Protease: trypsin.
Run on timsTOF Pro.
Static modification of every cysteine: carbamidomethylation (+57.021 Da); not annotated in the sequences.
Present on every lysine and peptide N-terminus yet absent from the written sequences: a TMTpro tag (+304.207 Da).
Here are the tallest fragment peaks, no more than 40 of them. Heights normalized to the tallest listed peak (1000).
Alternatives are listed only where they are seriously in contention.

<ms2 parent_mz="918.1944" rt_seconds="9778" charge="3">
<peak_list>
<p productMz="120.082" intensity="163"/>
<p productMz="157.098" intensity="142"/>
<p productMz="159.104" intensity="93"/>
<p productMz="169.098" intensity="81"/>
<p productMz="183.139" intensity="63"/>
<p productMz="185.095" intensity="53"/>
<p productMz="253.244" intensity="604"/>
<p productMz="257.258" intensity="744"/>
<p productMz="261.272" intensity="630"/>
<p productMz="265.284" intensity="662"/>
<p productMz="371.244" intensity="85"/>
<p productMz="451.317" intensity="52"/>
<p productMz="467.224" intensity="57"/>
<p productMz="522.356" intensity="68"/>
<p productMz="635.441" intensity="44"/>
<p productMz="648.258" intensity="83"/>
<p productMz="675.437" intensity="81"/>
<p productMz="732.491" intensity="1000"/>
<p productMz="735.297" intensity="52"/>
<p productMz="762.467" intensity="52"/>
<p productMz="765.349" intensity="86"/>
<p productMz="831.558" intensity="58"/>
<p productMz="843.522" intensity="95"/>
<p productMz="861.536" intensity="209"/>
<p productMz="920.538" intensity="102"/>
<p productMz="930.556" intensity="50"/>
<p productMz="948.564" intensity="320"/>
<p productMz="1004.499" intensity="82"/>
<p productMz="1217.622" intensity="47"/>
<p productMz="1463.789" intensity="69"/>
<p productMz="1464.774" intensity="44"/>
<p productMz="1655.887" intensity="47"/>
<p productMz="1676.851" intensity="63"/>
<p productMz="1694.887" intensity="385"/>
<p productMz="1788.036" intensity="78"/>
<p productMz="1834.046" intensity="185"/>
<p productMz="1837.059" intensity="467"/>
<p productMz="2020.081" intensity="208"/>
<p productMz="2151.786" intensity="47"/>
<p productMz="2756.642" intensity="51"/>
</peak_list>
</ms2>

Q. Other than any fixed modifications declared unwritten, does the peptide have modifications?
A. No, none.

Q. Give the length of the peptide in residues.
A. Its length is 21 residues.

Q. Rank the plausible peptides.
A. GLTVSVSPSDSFNVLNVPLAK - secure

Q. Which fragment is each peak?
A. 120.08 (immonium F), 451.32 (y1), 522.36 (y2), 635.44 (y3), 648.26 (internal-PSDSFN), 675.44 (b4), 732.49 (y4), 762.47 (b5), 831.56 (y5), 843.52 (b6-H2O), 861.54 (b6), 930.56 (b7-H2O), 948.56 (b7), 1694.89 (b14)

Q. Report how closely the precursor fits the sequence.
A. The deviation from the calculated m/z of 918.1962 is -2.0 ppm.

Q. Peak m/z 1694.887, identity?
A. For m/z 1694.887, the assignment is b14: the first 14 residues (GLTVSVSPSDSFNV), charge 1+.